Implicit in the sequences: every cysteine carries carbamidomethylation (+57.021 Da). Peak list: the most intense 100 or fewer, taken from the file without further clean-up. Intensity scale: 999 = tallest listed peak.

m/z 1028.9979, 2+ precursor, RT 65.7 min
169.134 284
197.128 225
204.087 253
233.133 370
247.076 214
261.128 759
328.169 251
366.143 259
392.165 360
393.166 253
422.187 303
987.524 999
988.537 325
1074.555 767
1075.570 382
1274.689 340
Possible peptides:
  M[Oxidation]LMEDFSLSPEIILSCR [85%]
Chemical formula: C88H145N21O29S3
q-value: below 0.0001
Neutral mass: 2055.981 Da
Fragment ions: 197.128 is b2-CH4SO; 233.133 is a2; 261.128 is b2; 328.169 is b3-CH4SO; 392.165 is b3; 422.187 is y3; 987.524 is y8; 1074.555 is y9; 1274.689 is y11

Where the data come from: In terms of species, the sample is from Mus musculus. The sample: strain: GAN-KP gastric cancer cells; material: extracellular vesicles from conditioned medium. Protease: trypsin. Mass spectrometer used: Q Exactive.